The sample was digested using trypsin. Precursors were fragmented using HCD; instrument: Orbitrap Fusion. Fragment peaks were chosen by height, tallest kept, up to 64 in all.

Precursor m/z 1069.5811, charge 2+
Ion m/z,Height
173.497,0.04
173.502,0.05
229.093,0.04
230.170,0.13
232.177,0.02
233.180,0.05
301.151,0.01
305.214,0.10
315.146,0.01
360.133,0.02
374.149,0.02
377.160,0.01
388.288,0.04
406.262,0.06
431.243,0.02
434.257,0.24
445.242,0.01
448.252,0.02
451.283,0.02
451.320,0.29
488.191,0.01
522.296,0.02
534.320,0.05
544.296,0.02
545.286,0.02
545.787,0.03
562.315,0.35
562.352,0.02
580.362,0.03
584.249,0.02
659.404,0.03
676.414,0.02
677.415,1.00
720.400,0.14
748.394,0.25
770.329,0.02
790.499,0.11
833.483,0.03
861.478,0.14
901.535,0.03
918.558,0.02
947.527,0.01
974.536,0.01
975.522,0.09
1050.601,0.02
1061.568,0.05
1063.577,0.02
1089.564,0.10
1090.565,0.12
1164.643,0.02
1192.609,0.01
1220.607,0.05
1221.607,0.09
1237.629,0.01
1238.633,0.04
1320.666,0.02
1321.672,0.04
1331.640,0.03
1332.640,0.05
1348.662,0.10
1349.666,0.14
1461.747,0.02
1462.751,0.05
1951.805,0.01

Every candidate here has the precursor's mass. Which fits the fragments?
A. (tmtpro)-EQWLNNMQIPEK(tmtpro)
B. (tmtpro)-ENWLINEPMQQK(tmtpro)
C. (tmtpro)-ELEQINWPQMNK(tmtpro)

Final answer: A, (tmtpro)-EQWLNNMQIPEK(tmtpro).

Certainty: confident
Marked peaks:
  677.415 y3
  562.315 b2
  451.320 y1
  748.394 b3
  434.257 b1
  720.400 a3
  861.478 b4
  1349.666 b8 M+1
  1090.565 b6 M+1
  790.499 y4
  305.214 intact tag
  1089.564 b6
  1348.662 b8
  975.522 b5
  406.262 a1
  1061.568 a6
  534.320 a2
  1332.640 b8-NH3 M+1
  1220.607 b7
  229.093 internal NN
  1321.672 a8 M+1
  1331.640 b8-NH3
  833.483 a4
  580.362 y2
  659.404 y3-H2O
  901.535 y5-NH3
  1320.666 a8
  360.133 internal NNM
  918.558 y5
  1461.747 b9
  545.286 b2-NH3
  374.149 internal NMQ
  562.352 y2-H2O
  947.527 a5
  315.146 internal QW
  488.191 internal NNMQ
  1192.609 a7